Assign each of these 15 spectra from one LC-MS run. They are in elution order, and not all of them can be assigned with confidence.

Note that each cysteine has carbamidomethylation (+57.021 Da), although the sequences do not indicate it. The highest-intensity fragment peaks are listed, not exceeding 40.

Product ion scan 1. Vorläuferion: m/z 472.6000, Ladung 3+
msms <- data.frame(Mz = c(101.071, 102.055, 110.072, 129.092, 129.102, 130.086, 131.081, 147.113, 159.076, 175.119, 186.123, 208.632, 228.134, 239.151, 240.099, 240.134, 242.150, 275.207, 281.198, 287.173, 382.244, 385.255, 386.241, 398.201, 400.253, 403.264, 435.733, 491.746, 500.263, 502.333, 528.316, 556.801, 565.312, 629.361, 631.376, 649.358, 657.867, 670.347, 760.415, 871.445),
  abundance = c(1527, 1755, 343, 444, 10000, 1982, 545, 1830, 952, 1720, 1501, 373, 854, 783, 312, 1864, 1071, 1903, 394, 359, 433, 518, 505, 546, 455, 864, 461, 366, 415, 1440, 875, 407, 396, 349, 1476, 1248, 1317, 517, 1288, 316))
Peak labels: 147.113 y1, 275.207 y2, 403.264 y3, 502.333 y4, 631.376 y5, 760.415 y6, 565.312 y9++, 629.361 y10++, 657.867 y11++, 159.076 b2, 287.173 b3, 400.253 b4, 528.316 b5, 129.102 y1-H2O, 130.086 y1-NH3, 385.255 y3-H2O, 386.241 y3-NH3, 871.445 y7-NH3, 435.733 y7-H2O++, 500.263 y8-NH3++, 556.801 y9-NH3++, 649.358 y11-NH3++, 382.244 b4-H2O, 131.081 a2, 186.123 int(GK), 228.134 int(VQ), 242.150 int(LQ), 101.071 immonium Q, 102.055 immonium E
Best hit: TGKLQQEEVQKK
How sure: almost certain
Molecular formula: C60H106N18O21
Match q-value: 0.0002
Observed mass: 1414.778 Da

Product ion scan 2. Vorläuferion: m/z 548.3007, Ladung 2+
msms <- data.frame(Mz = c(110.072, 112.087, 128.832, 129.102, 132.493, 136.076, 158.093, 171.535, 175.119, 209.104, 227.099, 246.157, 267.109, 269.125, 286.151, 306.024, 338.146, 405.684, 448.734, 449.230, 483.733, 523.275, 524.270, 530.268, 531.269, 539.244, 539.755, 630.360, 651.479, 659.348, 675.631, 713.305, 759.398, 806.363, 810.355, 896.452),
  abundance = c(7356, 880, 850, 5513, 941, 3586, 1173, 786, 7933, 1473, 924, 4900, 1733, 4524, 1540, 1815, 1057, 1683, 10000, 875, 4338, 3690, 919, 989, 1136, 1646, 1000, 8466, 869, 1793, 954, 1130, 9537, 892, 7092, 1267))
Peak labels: 175.119 y1, 246.157 y2, 630.360 y6, 759.398 y7, 896.452 y8, 448.734 y8++, 158.093 y1-NH3, 209.104 int(AH), 267.109 int(HE), 338.146 int(AHE), 110.072 immonium H, 112.087 immonium R-NH3
Best hit: KAHEAALEAR
How sure: almost certain
Molecular formula: C46H78N16O15
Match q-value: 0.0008
Observed mass: 1094.587 Da

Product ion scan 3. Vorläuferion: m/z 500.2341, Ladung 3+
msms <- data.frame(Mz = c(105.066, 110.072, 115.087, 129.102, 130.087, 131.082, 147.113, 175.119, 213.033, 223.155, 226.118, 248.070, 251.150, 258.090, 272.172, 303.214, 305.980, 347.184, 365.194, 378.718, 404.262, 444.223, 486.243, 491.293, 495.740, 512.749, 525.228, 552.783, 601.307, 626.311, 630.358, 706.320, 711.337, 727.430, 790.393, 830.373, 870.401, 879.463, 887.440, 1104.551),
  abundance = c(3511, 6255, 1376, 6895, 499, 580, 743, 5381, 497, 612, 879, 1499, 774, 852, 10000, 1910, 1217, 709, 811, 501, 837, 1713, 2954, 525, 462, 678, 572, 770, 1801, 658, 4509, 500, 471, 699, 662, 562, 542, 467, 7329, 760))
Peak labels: 175.119 y1, 303.214 y2, 404.262 y3, 630.358 y5, 790.393 y6, 887.440 y7, 444.223 y7++, 512.749 y8++, 626.311 y10++, 706.320 y11++, 248.070 b2, 870.401 y7-NH3, 223.155 int(LH-CO), 251.150 int(LH), 258.090 int(PC), 365.194 int(NLH), 110.072 immonium H
Best hit: SCNLHPCPETKR
How sure: almost certain
Molecular formula: C60H99N21O20S2
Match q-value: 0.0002
Observed mass: 1497.680 Da

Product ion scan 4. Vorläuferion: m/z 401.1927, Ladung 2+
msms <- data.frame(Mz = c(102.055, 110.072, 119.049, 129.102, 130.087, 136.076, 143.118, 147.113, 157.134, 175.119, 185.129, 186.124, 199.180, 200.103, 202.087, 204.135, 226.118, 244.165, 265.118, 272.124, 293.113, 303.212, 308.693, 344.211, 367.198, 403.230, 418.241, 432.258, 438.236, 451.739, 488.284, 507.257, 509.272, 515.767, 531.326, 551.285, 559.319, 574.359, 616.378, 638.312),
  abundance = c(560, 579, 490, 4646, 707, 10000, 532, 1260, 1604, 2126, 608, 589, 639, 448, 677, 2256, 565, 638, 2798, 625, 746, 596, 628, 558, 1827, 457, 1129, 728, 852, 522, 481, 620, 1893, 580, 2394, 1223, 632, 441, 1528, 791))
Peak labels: 147.113 y1, 204.135 y2, 367.198 y3, 438.236 y4, 509.272 y5, 638.312 y6, 293.113 b2, 129.102 y1-H2O, 130.087 y1-NH3, 186.124 y2-H2O, 265.118 a2, 272.124 int(EAA), 102.055 immonium E, 136.076 immonium Y
Best hit: YEAAYGK
How sure: almost certain
Molecular formula: C37H52N8O12
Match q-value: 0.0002
Observed mass: 800.371 Da

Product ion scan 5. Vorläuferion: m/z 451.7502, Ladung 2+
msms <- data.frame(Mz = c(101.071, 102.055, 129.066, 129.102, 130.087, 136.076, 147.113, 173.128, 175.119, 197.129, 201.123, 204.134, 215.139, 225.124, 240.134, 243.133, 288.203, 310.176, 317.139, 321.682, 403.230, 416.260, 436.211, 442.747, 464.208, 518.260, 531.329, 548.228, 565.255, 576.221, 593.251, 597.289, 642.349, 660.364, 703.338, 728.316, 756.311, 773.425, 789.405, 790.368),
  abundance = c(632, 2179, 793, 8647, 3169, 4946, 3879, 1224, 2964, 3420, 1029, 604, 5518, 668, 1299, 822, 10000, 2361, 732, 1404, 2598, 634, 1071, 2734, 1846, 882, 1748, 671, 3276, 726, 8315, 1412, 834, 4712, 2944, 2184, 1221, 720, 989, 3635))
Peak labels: 175.119 y1, 288.203 y2, 403.230 y3, 531.329 y4, 660.364 y5, 243.133 b2, 642.349 y5-H2O, 321.682 y5-H2O++, 225.124 b2-H2O, 597.289 b5-H2O, 102.055 a1, 215.139 a2, 442.747 precursor-H2O++
Best hit: EIEKDLR
How sure: almost certain
Molecular formula: C38H67N11O14
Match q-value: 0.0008
Observed mass: 901.486 Da

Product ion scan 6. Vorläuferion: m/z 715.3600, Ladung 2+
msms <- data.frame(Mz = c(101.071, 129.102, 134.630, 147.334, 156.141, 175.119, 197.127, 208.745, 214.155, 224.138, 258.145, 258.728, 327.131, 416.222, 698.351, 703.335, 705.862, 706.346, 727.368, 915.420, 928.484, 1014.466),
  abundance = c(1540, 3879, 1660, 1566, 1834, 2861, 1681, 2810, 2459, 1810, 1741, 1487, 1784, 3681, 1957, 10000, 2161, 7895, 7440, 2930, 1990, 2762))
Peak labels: 175.119 y1, 416.222 y4, 703.335 y7, 915.420 y9, 727.368 b7, 1014.466 b10, 706.346 precursor-H2O++
Best hit: ASSRLPDTGEGPSR
How sure: highly likely
Molecular formula: C57H96N20O23
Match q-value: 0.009
Observed mass: 1428.705 Da

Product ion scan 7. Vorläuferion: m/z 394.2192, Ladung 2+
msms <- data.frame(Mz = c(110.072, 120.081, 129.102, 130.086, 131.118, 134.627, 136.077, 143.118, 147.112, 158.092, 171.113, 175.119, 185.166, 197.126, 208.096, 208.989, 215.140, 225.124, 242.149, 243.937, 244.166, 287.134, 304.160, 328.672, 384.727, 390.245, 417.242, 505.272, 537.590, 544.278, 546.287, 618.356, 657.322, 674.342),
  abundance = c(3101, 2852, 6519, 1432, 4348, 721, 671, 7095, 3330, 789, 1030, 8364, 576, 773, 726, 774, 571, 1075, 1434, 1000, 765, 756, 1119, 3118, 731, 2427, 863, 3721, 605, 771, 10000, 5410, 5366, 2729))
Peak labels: 147.112 y1, 546.287 y5, 674.342 y6, 242.149 b2, 129.102 y1-H2O, 130.086 y1-NH3, 657.322 y6-NH3, 328.672 y6-H2O++, 225.124 b2-NH3
Best hit: LQGQVDK
How sure: about even
Close rivals: LQSTNPK (less likely)
More than one peptide fits the precursor and some of the fragments.
Observed mass: 786.424 Da

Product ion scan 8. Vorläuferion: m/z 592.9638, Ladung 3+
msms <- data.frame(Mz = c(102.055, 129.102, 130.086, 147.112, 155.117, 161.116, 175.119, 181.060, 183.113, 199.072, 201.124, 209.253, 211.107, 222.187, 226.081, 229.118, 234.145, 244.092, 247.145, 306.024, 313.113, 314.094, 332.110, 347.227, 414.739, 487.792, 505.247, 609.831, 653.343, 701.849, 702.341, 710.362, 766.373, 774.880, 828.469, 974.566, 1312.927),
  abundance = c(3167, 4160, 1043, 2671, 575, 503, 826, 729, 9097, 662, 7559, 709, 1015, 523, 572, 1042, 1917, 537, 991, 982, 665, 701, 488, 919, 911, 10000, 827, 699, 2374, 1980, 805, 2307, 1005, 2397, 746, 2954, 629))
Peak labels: 147.112 y1, 974.566 y8, 487.792 y8++, 609.831 y10++, 653.343 y11++, 710.362 y12++, 774.880 y13++, 229.118 b2, 129.102 y1-H2O, 130.086 y1-NH3, 701.849 y12-NH3++, 766.373 y13-NH3++, 211.107 b2-H2O, 102.055 a1, 201.124 a2, 226.081 int(EN-H2O), 244.092 int(EN), 332.110 int(SED)
Best hit: EVENSEDPKFREAVK
How sure: highly likely
Molecular formula: C76H121N21O28
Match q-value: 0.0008
Observed mass: 1775.870 Da

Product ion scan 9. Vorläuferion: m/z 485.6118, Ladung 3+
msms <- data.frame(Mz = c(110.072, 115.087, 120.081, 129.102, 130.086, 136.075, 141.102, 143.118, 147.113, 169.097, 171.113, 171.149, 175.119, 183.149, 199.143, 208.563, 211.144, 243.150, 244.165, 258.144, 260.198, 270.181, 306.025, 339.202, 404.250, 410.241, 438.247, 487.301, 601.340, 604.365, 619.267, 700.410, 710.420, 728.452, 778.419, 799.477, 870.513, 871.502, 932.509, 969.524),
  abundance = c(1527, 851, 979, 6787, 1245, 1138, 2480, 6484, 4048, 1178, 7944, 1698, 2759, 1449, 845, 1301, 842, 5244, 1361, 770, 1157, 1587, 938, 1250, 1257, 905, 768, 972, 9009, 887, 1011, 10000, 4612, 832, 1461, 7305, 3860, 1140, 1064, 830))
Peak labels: 147.113 y1, 404.250 y3, 604.365 y5, 778.419 y7, 438.247 y8++, 932.509 y9, 169.097 b2, 410.241 b4, 129.102 y1-H2O, 130.086 y1-NH3, 258.144 y2-H2O, 141.102 a2
Best hit: APLQLGPSSSIKEK
How sure: almost certain
Molecular formula: C64H111N17O21
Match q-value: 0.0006
Observed mass: 1453.814 Da
Probable second peptide in the scan: VAVVNQIAR (2+), giving 171.113 b2, 175.119 y1, 270.181 b3, 487.301 y4, 601.340 y5, 700.410 y6, 799.477 y7, 870.513 y8

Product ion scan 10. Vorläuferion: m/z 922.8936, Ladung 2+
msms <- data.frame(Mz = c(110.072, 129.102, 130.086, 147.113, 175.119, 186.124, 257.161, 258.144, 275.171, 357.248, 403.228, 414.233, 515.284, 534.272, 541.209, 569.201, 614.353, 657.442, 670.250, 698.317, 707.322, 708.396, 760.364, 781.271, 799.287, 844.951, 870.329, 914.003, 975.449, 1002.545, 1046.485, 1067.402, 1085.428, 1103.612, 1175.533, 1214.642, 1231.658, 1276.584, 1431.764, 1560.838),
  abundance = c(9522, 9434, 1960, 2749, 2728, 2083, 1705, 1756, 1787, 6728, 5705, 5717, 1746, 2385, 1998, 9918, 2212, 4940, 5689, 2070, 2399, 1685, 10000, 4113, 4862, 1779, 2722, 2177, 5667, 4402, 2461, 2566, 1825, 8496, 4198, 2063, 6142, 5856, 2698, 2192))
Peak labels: 147.113 y1, 275.171 y2, 403.228 y4, 534.272 y5, 760.364 y7, 975.449 y10, 1046.485 y11, 1175.533 y12, 1276.584 y13, 707.322 y14++, 569.201 b4, 670.250 b5, 799.287 b6, 870.329 b7, 1085.428 b10, 129.102 y1-H2O, 130.086 y1-NH3, 257.161 y2-H2O, 258.144 y2-NH3, 698.317 y14-H2O++, 781.271 b6-H2O, 1067.402 b10-H2O, 541.209 a4, 110.072 immonium H
Best hit: (+42.01)-MEEHTEAGSAPEMGAQK
How sure: almost certain
Molecular formula: C74H117N21O30S2
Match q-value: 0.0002
Observed mass: 1843.773 Da

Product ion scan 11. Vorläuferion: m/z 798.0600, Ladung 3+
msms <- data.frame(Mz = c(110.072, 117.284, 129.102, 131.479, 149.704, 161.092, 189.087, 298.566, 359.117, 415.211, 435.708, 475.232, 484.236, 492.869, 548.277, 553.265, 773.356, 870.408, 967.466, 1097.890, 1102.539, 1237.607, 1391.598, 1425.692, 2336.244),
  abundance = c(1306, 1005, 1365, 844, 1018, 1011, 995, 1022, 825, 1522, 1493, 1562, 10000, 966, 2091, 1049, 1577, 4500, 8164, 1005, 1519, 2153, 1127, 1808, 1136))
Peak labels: 415.211 y3, 773.356 y7, 870.408 y8, 435.708 y8++, 967.466 y9, 484.236 y9++, 1102.539 y20++, 189.087 b2, 1425.692 b13, 129.102 y1-H2O, 475.232 y9-H2O++, 161.092 a2, 110.072 immonium H
Best hit: STPDLLRDQQEAAPPGSVDHMK
How sure: about even
Observed mass: 2391.158 Da

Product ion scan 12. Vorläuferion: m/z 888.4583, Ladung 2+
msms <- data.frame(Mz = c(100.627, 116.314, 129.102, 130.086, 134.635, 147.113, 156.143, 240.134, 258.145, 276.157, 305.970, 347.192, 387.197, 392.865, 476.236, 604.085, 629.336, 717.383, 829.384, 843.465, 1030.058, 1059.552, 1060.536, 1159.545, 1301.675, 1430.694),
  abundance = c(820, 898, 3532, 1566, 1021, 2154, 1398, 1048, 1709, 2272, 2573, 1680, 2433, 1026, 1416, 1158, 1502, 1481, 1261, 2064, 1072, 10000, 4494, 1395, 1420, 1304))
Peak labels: 147.113 y1, 276.157 y2, 347.192 y3, 476.236 y4, 717.383 y6, 629.336 b6, 843.465 b8, 1059.552 b10, 129.102 y1-H2O, 130.086 y1-NH3, 258.145 y2-H2O
Best hit: RSTQGVTLTDLQEAEK
How sure: highly likely
Molecular formula: C73H126N22O29
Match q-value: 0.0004
Observed mass: 1774.902 Da

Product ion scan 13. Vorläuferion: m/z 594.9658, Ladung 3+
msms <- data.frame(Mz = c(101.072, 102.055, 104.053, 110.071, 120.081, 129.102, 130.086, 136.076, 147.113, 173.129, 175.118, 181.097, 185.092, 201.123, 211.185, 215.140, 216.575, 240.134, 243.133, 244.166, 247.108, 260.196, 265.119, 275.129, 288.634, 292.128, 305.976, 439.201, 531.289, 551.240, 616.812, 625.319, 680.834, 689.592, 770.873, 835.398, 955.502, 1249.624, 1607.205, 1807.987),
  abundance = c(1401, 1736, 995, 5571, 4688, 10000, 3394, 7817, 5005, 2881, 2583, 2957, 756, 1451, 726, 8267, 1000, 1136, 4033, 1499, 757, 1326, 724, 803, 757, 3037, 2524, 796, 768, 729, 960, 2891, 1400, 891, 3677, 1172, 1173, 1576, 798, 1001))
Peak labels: 147.113 y1, 260.196 y2, 955.502 y8, 1249.624 y10, 625.319 y10++, 770.873 y12++, 835.398 y13++, 243.133 b2, 129.102 y1-H2O, 130.086 y1-NH3, 201.123 y4-NH3++, 616.812 y10-NH3++, 680.834 y11-NH3++, 215.140 a2, 292.128 int(YQ), 101.072 immonium Q, 102.055 immonium E, 110.071 immonium H, 120.081 immonium F, 136.076 immonium Y
Best hit: IEYQFFEDRHSAIK
How sure: highly likely
Molecular formula: C82H119N21O24
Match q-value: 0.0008
Observed mass: 1781.876 Da

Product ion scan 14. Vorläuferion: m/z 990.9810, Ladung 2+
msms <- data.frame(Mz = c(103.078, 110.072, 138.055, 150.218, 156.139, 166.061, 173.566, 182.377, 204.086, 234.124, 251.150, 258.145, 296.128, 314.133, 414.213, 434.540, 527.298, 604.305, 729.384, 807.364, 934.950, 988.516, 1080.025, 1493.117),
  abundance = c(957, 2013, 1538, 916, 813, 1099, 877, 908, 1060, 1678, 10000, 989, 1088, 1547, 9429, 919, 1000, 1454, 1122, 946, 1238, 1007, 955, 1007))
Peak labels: 604.305 y5, 251.150 b2, 414.213 b3, 527.298 b4, 258.145 y2-NH3, 110.072 immonium H
Best hit: LHYIMGDYAEALSNQQK
How sure: highly likely
Molecular formula: C87H133N23O28S
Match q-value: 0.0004
Observed mass: 1979.947 Da

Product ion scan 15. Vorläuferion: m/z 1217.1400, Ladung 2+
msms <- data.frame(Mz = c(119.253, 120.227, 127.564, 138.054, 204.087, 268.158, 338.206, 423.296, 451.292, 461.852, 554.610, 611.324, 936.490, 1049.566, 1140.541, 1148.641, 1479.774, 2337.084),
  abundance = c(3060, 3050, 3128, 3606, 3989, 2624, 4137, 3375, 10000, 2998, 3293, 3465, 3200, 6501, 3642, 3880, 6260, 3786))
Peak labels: 1049.566 y9, 1148.641 y10, 1479.774 y13, 338.206 b3, 451.292 b4, 611.324 b5, 936.490 b8-H2O, 423.296 a4
Best hit: (-17.03)-QLLLCETLTETVYGDRGQLIK
How sure: highly likely
Molecular formula: C107H177N27O35S
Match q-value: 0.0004
Observed mass: 2432.265 Da

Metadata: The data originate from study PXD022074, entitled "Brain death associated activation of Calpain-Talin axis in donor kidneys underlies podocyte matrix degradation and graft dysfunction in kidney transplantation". The material is from Homo sapiens. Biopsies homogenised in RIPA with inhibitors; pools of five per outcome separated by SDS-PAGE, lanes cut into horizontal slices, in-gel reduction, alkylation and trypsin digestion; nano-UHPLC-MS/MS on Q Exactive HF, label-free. Protein cleavage by trypsin. Spectra were acquired on Q Exactive HF.